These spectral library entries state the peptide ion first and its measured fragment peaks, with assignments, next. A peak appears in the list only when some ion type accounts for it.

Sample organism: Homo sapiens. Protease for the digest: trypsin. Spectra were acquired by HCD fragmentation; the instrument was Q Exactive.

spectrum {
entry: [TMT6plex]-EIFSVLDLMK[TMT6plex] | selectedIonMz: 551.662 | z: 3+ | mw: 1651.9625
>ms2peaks
[120.081, 12] Imm-F
[201.124, 14] int LD-28
[229.118, 14] int LD
[230.170, 40] intact tag
[331.218, 6] a1
[359.213, 36] b1
[376.275, 100] y1
[444.301, 5] a2
[472.296, 49] b2
[507.316, 90] y2
[591.370, 10] a3
[619.365, 45] b3
[620.403, 29] y3
[678.401, 5] a4
[688.386, 64] b4-18
[706.397, 81] b4
[735.427, 28] y4
[777.471, 6] a5
[787.452, 22] b5-18
[805.464, 26] b5
[848.511, 4] y5
[1033.578, 23] b7
}
Conf.: near certain, 99%